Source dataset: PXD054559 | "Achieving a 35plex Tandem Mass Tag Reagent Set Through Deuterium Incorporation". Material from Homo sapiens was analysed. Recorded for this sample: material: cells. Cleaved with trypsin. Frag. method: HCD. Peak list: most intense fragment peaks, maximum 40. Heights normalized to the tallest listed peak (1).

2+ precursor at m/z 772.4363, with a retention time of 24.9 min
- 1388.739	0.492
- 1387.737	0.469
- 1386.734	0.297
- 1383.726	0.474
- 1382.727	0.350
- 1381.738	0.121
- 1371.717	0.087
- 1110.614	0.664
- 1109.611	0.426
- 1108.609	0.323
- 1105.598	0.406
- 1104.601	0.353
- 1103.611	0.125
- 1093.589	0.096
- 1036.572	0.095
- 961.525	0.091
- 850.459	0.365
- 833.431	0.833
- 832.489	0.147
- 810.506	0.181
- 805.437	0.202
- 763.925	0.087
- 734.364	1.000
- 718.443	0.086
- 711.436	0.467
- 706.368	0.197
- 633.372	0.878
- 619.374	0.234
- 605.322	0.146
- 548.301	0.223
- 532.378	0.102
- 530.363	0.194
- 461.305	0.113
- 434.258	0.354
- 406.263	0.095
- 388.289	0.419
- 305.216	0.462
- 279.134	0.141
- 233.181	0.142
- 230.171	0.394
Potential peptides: {"[TMTpro]-ENGEVK[TMTpro]PY": 0.99}
Mods: a TMTpro tag on the N-terminus and a TMTpro tag on K6; Backbone bonds with an ion: 6 of 7; Order not shown by the fragments: P7-Y8
Fragment assignments:
  279.13 y2
  711.44 y3
  810.51 y4
  1110.61 y7
  434.26 b1
  548.30 b2
  605.32 b3
  734.36 b4
  833.43 b5
  633.37 b6²⁺
  1093.59 y7-NH3
  406.26 a1
  706.37 a4
  805.44 a5
  763.93 p-NH3²⁺
  530.36 int K[TMTpro]P
  532.38 int VK[TMTpro]
  718.44 int GEVK[TMTpro]
  305.22 intact tag